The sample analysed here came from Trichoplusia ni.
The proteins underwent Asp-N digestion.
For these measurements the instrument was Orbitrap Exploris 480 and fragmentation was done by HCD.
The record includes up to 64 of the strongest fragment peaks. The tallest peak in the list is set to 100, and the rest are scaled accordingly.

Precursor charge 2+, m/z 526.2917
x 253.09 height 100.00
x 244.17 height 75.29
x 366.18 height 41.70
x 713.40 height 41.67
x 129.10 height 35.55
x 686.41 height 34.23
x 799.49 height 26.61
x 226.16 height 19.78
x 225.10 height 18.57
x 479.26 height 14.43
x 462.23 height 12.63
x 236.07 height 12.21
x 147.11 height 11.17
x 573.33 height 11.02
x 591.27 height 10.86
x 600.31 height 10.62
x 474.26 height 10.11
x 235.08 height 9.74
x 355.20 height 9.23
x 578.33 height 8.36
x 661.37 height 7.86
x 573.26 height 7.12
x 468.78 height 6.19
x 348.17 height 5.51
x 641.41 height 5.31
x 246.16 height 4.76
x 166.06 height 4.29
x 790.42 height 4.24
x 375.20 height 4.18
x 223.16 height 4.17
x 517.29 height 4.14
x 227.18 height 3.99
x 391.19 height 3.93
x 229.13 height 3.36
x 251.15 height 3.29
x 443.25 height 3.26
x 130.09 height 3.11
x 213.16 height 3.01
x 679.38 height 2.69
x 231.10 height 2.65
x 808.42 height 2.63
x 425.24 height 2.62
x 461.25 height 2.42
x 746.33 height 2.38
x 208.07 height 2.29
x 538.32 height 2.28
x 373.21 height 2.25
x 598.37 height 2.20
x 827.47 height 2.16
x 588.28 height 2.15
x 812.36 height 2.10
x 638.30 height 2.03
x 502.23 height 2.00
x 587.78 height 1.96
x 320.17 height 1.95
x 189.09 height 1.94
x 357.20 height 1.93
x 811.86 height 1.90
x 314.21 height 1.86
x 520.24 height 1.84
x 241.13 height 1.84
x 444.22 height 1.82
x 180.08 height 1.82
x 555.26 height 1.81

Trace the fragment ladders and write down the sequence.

Precursor m/z = 526.2917, charge = 2+, neutral mass = 1050.569 Da.

y ladder, read from the C-terminal end, beginning with water plus a proton (19.018):
y1 147.11: +128.09 = K
y2 244.17: +97.06 = P
y3 373.21: +129.04 = E
y4 474.26: +101.05 = T
y5 573.33: +99.07 = V
y6 686.41: +113.08 = L/I
y7 799.49: +113.08 = L/I
Spacing between the final y ion and MH+: 252.09 = possibly D + H

Reading the b ions from the N-terminus, with a proton (1.007) as the start:
b2 253.09: +252.08 = possibly D + H
b3 366.18: +113.09 = L/I
b4 479.26: +113.08 = L/I
b5 578.33: +99.07 = V
b6 679.38: +101.05 = T
b7 808.42: +129.04 = E
Remaining mass between the last b ion and MH+ - H2O: 225.15 = possibly K + P

Reading, N- to C-terminus: {252.08}LLVTEPK (unresolved stretches are given as masses). Mass does not tell L from I, so L stands for either.

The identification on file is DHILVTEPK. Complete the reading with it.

252.08 = DH (calculated 252.086)
Total: 1050.571 Da calculated, 1050.569 Da from the precursor.

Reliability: 99%
Fragment annotation:
y1-H2O	129.10
y1-NH3	130.09
y1	147.11
internal-LV	213.16
internal-HI-CO	223.16
a2	225.10
y2-H2O	226.16
internal-IL	227.18
internal-TE	231.10
b2-H2O	235.08
y2	244.17
internal-HI	251.15
b2	253.09
internal-LVT	314.21
b3-H2O	348.17
y3-H2O	355.20
b3	366.18
y3	373.21
internal-LVTE	443.25
b4-H2O	461.25
y8²⁺	468.78
y4	474.26
b4	479.26
prec-H2O²⁺	517.29
y5	573.33
b5	578.33
b6-H2O	661.37
b6	679.38
y6	686.41
b7-H2O	790.42
y7	799.49
b7	808.42